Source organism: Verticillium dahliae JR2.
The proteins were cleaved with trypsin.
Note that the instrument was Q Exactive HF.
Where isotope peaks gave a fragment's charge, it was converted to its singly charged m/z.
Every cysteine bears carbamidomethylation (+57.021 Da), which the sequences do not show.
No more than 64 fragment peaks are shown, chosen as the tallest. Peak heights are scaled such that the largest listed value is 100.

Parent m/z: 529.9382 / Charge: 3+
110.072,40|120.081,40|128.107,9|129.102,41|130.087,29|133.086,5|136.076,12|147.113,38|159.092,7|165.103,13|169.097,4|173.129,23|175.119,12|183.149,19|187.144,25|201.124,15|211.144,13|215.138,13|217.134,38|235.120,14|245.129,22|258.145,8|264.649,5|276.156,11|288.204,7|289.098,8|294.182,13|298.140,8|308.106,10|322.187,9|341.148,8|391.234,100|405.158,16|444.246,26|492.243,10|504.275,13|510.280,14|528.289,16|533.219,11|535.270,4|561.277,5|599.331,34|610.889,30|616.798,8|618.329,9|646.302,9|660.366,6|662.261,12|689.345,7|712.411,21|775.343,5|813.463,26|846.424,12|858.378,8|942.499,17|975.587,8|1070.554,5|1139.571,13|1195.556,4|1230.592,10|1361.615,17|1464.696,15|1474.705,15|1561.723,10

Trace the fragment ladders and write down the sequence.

Precursor at m/z 529.9382 and 3+, hence neutral mass 1586.793 Da.

y series, read from the C-terminus, starting from water plus a proton (19.018):
y1 147.113: +128.095 = K
y2 294.182: +147.069 = F
y3 391.234: +97.052 = P
y4 528.289: +137.055 = H
y5 599.331: +71.042 = A
y6 712.411: +113.080 = L/I
y7 813.463: +101.052 = T
y8 942.499: +129.036 = E
y9 1070.554: +128.055 = Q
y10 1230.592: +160.038 = C(+57.02)
y12 1474.705: +244.113 = possibly F + P, or L/I + M
Last y -> MH+ (whole peptide): 113.10 = L/I

Take a proton (1.007) as the start and read the b series from the N-terminus:
b2 211.144: +210.137 = possibly L/I + P
b(n) 646.302: +435.158 = a gap, not read here
b(n) 775.343: +129.041 = E

Given the precursor mass, the b ion at 211.144 and the y ion at 1474.705 break bonds that are 97.04 apart: P
Given the precursor mass, the b ion at 211.144 and the y ion at 1230.592 break bonds that are 147.07 apart: F

Spectrum assigned to LPFCQETLAHPFK (calc. 1586.792 Da). These steps cannot tell L from I.

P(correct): 99%
Peak annotations: 391.23 = y3, 129.10 = y1-H2O, 120.08 = immonium F, 110.07 = immonium H, 217.13 = int PF-CO, 147.11 = y1, 599.33 = y5, 130.09 = y1-NH3, 813.46 = y7, 187.14 = int TL-CO, 245.13 = int PF, 712.41 = y6, 183.15 = a2, 942.50 = y8, 528.29 = y4, 405.16 = int PFC, 1474.71 = y12, 510.28 = y4-H2O, 235.12 = int HP, 215.14 = int TL, 294.18 = y2, 211.14 = b2, 662.26 = int PFCQE, 533.22 = int PFCQ, 308.11 = int FC, 492.24 = y12+++, 1230.59 = y10, 646.30 = b5, 322.19 = int LAH, 289.10 = int CQ, 858.38 = b7-H2O, 689.35 = y11++, 775.34 = b6, 264.65 = y4++, 1070.55 = y9